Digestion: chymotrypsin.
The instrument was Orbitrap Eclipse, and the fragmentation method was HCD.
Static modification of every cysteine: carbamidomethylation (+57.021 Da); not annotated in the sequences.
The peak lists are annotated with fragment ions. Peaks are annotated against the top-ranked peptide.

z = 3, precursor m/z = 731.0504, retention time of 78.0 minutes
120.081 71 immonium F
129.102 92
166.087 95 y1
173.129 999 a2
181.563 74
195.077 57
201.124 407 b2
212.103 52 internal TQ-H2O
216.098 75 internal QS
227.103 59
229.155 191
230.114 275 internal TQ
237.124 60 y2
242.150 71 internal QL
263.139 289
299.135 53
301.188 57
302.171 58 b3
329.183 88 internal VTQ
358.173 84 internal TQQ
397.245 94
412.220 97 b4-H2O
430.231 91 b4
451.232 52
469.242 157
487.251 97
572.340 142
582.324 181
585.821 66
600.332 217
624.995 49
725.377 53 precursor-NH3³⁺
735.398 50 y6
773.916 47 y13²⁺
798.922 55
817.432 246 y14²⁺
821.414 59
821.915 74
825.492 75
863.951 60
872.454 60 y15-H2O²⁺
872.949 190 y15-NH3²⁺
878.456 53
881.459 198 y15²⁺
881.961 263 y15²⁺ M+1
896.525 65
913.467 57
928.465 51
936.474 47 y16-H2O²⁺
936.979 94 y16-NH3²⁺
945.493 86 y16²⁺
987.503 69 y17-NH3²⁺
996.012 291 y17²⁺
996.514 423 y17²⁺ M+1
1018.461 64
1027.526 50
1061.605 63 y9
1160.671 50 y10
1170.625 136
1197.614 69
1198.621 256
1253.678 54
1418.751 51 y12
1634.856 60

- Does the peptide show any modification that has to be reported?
  No reportable modification.

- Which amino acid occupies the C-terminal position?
  That is phenylalanine (F).

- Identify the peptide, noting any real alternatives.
  TVTQQSQEEVARVKEQLAF 99%

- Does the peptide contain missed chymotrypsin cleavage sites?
  Cleavage did not occur after L17; the total is 1.

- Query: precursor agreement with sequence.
  Error in ppm: +0.6 (calculated m/z 731.0500).